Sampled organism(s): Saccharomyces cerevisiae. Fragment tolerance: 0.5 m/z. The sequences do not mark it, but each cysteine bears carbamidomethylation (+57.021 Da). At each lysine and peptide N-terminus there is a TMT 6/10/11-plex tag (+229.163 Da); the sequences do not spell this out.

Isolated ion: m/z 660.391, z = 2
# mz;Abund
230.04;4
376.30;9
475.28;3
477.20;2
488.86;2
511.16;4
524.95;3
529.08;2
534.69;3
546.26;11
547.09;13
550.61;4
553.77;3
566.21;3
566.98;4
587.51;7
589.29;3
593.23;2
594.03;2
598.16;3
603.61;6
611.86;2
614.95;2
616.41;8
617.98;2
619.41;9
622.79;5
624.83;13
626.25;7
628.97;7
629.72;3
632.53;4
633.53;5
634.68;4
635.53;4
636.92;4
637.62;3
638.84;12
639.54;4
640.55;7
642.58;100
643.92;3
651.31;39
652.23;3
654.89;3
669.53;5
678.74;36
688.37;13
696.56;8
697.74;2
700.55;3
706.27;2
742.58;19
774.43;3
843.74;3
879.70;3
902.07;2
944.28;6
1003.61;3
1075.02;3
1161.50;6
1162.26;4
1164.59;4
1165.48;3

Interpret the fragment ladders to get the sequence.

The precursor sits at m/z 660.391 with charge 2+, so the neutral mass is 1318.767 Da.

y ions read from the C-terminal end; the starting point is water plus a proton (19.018):
y1 376.30: +357.28 = K(+229.16)
y2 475.28: +98.98 = V
y3 546.26: +70.98 = A
y5 742.58: +196.32 = maybe P + V; order not shown
y7 1003.61: +261.03 = maybe C(+57.02) + T, or F + N, or M(+15.99) + N; order not shown
How far from the last y ion to MH+? 316.16 = S with the terminal +229.16

b series (read from the N-terminus; start 1.007, a proton):
b2 477.20: +476.19 = maybe C(+57.02) + S, after taking off the terminal +229.16; order not shown
b 774.43: +297.23 = maybe C(+57.02) + H; order not shown
From the final b ion to the whole peptide (MH+ minus water): 527.33 = a gap, not read here

Joining the ladders at b 477.20 and y 1003.61: 160.03 = C(+57.02)
Joining the ladders at b 477.20 and y 742.58: 101.00 = T

Combined: SCT[196.32]AVK. These steps give only the mass of each gap.

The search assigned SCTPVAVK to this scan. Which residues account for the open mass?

- PV: calculated 196.121, observed 196.32
Calculated mass 1318.768 Da; observed 1318.767 Da.

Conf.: high
Fragment ions:
- y1, 376.30
- y2, 475.28
- b2, 477.20
- y3, 546.26
- p-H2O++, 651.31
- y5, 742.58
- b5, 774.43
- y7, 1003.61